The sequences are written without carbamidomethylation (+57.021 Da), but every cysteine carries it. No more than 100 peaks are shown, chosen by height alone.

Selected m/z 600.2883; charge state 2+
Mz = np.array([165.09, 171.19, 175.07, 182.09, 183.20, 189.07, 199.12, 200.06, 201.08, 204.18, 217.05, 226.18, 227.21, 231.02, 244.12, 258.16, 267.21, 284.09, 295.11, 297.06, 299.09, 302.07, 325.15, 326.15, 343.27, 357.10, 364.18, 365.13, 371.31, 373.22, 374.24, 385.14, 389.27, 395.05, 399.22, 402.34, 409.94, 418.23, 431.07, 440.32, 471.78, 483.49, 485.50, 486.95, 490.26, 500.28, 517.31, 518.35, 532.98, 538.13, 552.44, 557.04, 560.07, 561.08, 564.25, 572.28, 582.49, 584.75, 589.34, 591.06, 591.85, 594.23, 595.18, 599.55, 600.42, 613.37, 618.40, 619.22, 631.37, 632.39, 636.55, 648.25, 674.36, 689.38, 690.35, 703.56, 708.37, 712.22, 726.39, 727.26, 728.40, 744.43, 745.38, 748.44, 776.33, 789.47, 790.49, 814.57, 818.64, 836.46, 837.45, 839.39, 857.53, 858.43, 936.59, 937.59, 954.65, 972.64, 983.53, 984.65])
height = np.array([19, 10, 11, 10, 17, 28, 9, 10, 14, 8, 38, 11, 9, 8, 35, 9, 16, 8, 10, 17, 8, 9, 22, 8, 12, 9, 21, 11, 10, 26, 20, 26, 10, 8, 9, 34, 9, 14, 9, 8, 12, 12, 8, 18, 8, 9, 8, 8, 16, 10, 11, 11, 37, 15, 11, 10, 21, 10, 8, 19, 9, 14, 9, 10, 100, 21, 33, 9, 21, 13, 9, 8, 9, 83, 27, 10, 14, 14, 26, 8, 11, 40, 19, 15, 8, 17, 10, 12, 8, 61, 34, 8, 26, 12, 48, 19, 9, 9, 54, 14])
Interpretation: SEFFATDAGVR (prob. 0.99)
Theoretical neutral mass: 1198.5619 Da
Error: +0.2 ppm
Matched intensity: 28%
Backbone bonds with an ion: 7 of 10
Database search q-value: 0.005
Measured neutral mass: 1198.562 Da
Residues the ladder does not order: S1-E2, A8-V10
Identified fragments:
175.07  y1
402.34  y4
517.31  y5
618.40  y6
689.38  y7
836.46  y8
983.53  y9
217.05  b2
364.18  b3
500.28  y5-NH3
199.12  b2-H2O
564.25  b5-H2O
189.07  a2
619.22  y6 13C
690.35  y7 13C
837.45  y8 13C
984.65  y9 13C

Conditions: Cleaved with trypsin. Fragment spectra were generated by HCD and measured on Orbitrap Fusion Lumos. The fragment scans are low resolution (about ±0.5 m/z).